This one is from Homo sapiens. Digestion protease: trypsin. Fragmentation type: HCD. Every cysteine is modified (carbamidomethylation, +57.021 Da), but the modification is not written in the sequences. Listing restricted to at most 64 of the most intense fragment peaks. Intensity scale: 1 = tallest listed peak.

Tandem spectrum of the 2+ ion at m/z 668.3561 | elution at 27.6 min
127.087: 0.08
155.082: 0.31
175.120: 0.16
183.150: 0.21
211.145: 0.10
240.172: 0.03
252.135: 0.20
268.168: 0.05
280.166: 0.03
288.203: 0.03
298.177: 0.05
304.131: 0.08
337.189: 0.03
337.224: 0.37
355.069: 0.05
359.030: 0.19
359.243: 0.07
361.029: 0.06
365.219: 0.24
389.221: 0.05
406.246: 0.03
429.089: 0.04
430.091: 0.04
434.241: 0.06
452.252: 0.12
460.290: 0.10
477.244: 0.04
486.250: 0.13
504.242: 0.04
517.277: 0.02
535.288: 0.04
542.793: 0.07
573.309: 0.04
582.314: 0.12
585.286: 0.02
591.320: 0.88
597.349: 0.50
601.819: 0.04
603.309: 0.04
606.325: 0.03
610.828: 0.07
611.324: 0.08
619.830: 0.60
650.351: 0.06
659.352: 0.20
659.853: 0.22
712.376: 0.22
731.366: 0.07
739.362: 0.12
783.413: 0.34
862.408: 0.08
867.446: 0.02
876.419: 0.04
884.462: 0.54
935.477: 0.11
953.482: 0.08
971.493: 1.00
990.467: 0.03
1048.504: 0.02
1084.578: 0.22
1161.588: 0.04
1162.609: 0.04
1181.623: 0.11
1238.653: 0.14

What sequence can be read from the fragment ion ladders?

The precursor ion (m/z 668.3561, charge 2+) has a neutral mass of 1334.698 Da.

y series (read from the C-terminus; start 19.018, water plus a proton):
y1 175.120: +156.102 = R
y2 288.203: +113.083 = L/I
y3 359.243: +71.040 = A
y4 460.290: +101.047 = T
y5 597.349: +137.059 = H
y6 712.376: +115.027 = tentatively D
y7 783.413: +71.037 = A
y8 884.462: +101.049 = T
y9 971.493: +87.031 = S
y10 1084.578: +113.085 = L/I
y11 1181.623: +97.045 = P
y12 1238.653: +57.030 = G
Difference between MH+ and the last y ion: 97.05 = P

b series, read from the N-terminus, beginning at a proton (1.007):
b2 155.082: +154.075 = tentatively G + P, order unknown
b3 252.135: +97.053 = P
b4 365.219: +113.084 = L/I
b5 452.252: +87.033 = S
b(n) 739.362: +287.110 = tentatively T + W, order unknown
b(n) 876.419: +137.057 = H
b(n) 1048.504: +172.085 = tentatively A + T, order unknown
b(n) 1161.588: +113.084 = L/I
Taking water and the last b ion from MH+ leaves 156.11 = R

That gives PGPLSTA[115.027]HTALR; these steps do not settle the rest. Leu and Ile weigh the same, so both are written L.

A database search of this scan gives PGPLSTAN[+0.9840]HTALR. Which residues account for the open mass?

115.027 Da is N[+0.9840], whose residues add up to 115.027.
Peptide mass: 1334.694 Da (calculated).

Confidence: 0.99
Ions assigned: y1 +R 175.12, y2 +L 288.20, y3 +A 359.24, y4 +T 460.29, y5 +H 597.35, y6 +N[+0.9840] 712.38, y7 +A 783.41, y8 +T 884.46, y9 +S 971.49, y9++ 486.25, y10 +L 1084.58, y10++ 542.79, y11 +P 1181.62, y11++ 591.32, y12 +G 1238.65, y12++ 619.83, b2 +PG 155.08, b3 +P 252.14, b4 +L 365.22, b5 +S 452.25, b8 +TAN[+0.9840] 739.36, b9 +H 876.42, b11 +TA 1048.50, b12 +L 1161.59, y9-H2O 953.48, y9-H2O++ 477.24, y11-H2O++ 582.31, y12-H2O++ 610.83, b5-H2O 434.24, b6-H2O 535.29, b7-H2O 606.33, a2 127.09, a4 337.22, prec-H2O++ 659.35, internal-PL-CO 183.15, internal-PL 211.15, internal-GPL 268.17, internal-PLS-H2O 280.17, internal-PLS 298.18, internal-PLSTAN[+0.9840] 585.29, y12-H2O++ 13C 611.32, prec-H2O++ 13C 659.85